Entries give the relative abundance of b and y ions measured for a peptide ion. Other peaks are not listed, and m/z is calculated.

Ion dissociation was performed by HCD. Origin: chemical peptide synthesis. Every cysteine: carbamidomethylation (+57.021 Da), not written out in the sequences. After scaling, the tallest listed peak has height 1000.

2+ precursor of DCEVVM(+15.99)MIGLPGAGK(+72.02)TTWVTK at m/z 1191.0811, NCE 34
[147.1128,129] [y1]
[347.2289,144] [y3]
[533.3082,113] [y4]
[735.4036,126] [y6]
[1063.5782,95] [y9]
[1217.6525,1000] [y11]
[1387.7579,224] [y13]

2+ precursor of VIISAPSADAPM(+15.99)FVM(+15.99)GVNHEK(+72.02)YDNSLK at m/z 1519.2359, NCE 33
[213.1598,1000] [b2]
[326.2438,171] [b3]
[413.2758,222] [b4]
[461.2718,294] [y4]
[576.2988,163] [y5]
[739.3621,189] [y6]
[939.4782,130] [y7]
[1068.5208,181] [y8]
[1205.5797,165] [y9]
[1319.6227,266] [y10]
[1475.7125,172] [y12]
[1622.7479,129] [y13]

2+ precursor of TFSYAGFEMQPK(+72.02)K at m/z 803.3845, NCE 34
[147.1128,164] [y1]
[249.1234,300] [b2]
[336.1554,152] [b3]
[347.2289,123] [y2]
[444.2816,1000] [y3]
[703.3807,103] [y5]
[832.4233,114] [y6]
[979.4917,64] [y7]
[1036.5132,242] [y8]
[1107.5503,200] [y9]
[1270.6136,60] [y10]
[1357.6456,145] [y11]

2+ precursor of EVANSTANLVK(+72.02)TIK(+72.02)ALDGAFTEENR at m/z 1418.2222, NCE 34
[175.1190,166] [y1]
[229.1183,78] [b2]
[289.1619,222] [y2]
[300.1554,66] [b3]
[414.1983,54] [b4]
[418.2045,165] [y3]
[501.2303,65] [b5]
[547.2471,112] [y4]
[648.2947,252] [y5]
[787.3581,63] [b8]
[795.3632,391] [y6]
[866.4003,155] [y7]
[900.4421,195] [b9]
[923.4218,1000] [y8]
[1038.4487,465] [y9]
[1151.5327,308] [y10]
[1222.5698,631] [y11]
[1422.6859,648] [y12]
[1535.7700,174] [y13]
[1636.8177,467] [y14]
[1836.9338,326] [y15]
[1936.0022,130] [y16]

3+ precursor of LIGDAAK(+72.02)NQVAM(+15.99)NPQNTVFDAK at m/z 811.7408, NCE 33
[147.1128,357] [y1]
[218.1499,809] [y2]
[227.1754,991] [b2]
[284.1969,117] [b3]
[333.1768,433] [y3]
[371.2107,52] [b7(2+)]
[399.2238,183] [b4]
[428.2322,164] [b8(2+)]
[470.2609,151] [b5]
[480.2453,994] [y4]
[492.2614,393] [b9(2+)]
[541.2980,202] [b6]
[579.3137,440] [y5]
[680.3614,313] [y6]
[741.4141,452] [b7]
[794.4043,871] [y7]
[855.4570,177] [b8]
[922.4629,142] [y8]
[977.4886,109] [b18(2+)]
[983.5156,1000] [b9]
[1300.6566,307] [b12]

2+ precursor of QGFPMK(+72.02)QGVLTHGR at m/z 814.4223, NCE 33
[175.1190,177] [y1]
[186.0873,265] [b2]
[232.1404,1000] [y2]
[333.1557,356] [b3]
[369.1993,209] [y3]
[430.2085,27] [b4]
[470.2470,232] [y4]
[534.3015,80] [y9(2+)]
[561.2490,18] [b5]
[583.3311,239] [y5]
[599.8217,74] [y10(2+)]
[648.3481,347] [y11(2+)]
[682.3995,61] [y6]
[721.8823,50] [y12(2+)]
[739.4210,483] [y7]
[867.4796,496] [y8]
[1067.5956,351] [y9]
[1198.6361,195] [y10]
[1295.6888,795] [y11]
[1442.7573,51] [y12]
[1499.7787,28] [y13]

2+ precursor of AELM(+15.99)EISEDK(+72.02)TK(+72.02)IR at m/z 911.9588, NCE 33
[175.1190,146] [y1]
[201.0870,206] [b2]
[288.2030,92] [y2]
[314.1711,152] [b3]
[461.2065,106] [b4]
[488.3191,91] [y3]
[589.3668,106] [y4]
[590.2490,112] [b5]
[789.4828,193] [y5]
[904.5098,185] [y6]
[1033.5524,180] [y7]
[1120.5845,1000] [y8]
[1233.6685,326] [y9]
[1362.7111,321] [y10]
[1509.7465,47] [y11]

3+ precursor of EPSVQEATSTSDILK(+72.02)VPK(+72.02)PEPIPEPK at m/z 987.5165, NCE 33
[147.1128,119] [y1]
[227.1026,103] [b2]
[244.1656,242] [y2]
[373.2082,37] [y3]
[470.2609,334] [y4]
[541.2617,53] [b5]
[602.3346,161] [y10(2+)]
[651.8688,75] [y11(2+)]
[680.3978,170] [y6]
[741.3414,74] [b7]
[842.3890,86] [b8]
[906.4931,451] [y8]
[1203.6620,1000] [y10]
[1232.5277,169] [b12]
[1302.7303,128] [y11]
[1345.6118,71] [b13]
[1458.6958,120] [b14]
[1502.8464,46] [y12]

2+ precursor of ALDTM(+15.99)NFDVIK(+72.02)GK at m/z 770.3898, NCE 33
[147.1128,90] [y1]
[185.1284,283] [b2]
[204.1343,583] [y2]
[300.1554,143] [b3]
[401.2031,86] [b4]
[404.2504,1000] [y3]
[517.3344,473] [y4]
[548.2385,36] [b5]
[570.2919,27] [y9(2+)]
[616.4028,240] [y5]
[620.8157,18] [y10(2+)]
[662.2814,15] [b6]
[731.4298,470] [y6]
[809.3498,24] [b7]
[878.4982,299] [y7]
[924.3768,35] [b8]
[992.5411,515] [y8]
[1023.4452,23] [b9]
[1136.5293,16] [b10]
[1139.5765,142] [y9]
[1240.6241,80] [y10]
[1355.6511,133] [y11]

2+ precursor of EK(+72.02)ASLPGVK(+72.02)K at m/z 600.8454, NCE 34
[147.1128,61] [y1]
[300.6894,24] [y5(2+)]
[301.1632,6] [b5(2+)]
[330.1660,118] [b2]
[347.2289,275] [y2]
[401.2031,66] [b3]
[446.2973,35] [y3]
[488.2351,11] [b4]
[503.3188,67] [y4]
[536.3240,7] [y9(2+)]
[600.3715,1000] [y5]
[601.3192,32] [b5]
[713.4556,109] [y6]
[800.4876,200] [y7]
[871.5247,351] [y8]

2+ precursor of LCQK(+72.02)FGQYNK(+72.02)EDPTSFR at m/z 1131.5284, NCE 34
[175.1190,87] [y1]
[322.1874,54] [y2]
[409.2194,70] [y3]
[510.2671,21] [y4]
[607.3198,1000] [y5]
[722.3468,117] [y6]
[806.3865,31] [b6]
[851.3893,83] [y7]
[1051.5055,105] [y8]
[1165.5483,183] [y9]
[1328.6117,184] [y10]
[1456.6703,66] [y11]
[1513.6918,294] [y12]
[1660.7601,218] [y13]
[1860.8762,33] [y14]